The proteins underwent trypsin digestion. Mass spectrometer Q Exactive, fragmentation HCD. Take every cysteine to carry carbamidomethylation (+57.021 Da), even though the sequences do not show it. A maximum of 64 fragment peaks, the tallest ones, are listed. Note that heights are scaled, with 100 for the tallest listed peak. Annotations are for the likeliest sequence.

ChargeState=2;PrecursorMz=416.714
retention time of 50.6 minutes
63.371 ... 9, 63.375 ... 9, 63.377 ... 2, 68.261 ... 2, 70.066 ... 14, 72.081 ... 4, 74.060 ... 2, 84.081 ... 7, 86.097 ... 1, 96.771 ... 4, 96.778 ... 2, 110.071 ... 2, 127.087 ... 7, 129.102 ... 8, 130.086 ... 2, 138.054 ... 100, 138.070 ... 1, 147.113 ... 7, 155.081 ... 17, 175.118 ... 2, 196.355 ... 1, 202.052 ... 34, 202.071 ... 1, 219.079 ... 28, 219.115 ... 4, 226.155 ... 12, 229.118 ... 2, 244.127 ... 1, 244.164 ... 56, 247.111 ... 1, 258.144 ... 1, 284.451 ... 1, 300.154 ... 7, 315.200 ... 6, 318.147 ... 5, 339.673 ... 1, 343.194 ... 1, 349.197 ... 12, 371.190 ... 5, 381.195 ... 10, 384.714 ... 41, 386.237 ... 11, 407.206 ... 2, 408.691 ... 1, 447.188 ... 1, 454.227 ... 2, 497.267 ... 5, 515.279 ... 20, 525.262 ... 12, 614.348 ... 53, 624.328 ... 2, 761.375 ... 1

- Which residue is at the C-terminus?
  The residue is lysine (K).

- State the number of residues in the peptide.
  Length: 8 residues.

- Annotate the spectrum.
  70.066 immonium P, 72.081 immonium V, 84.081 immonium K-17, 129.102 y(1)-18, 130.086 y(1)-17, 147.113 y(1), 155.081 b(2)-64, 219.079 b(2), 219.115 int M[Oxidation]V-28, 226.155 y(2)-18, 229.118 int VE, 244.164 y(2), 247.111 int M[Oxidation]V, 258.144 y(5)^2, 300.154 int VEA, 315.200 y(3), 318.147 b(3), 349.197 y(7)-64^2, 371.190 int VEAA, 381.195 y(7)^2, 384.714 precursor-64^2, 386.237 y(4), 447.188 b(4), 454.227 b(5)-64, 497.267 y(5)-18, 515.279 y(5), 525.262 b(6)-64, 614.348 y(6), 761.375 y(7)

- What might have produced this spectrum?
  - AM[Oxidation]VEAAPK (confident, 99%)

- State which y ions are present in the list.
  y1, y2, y3, y4, y5, y6 and y7.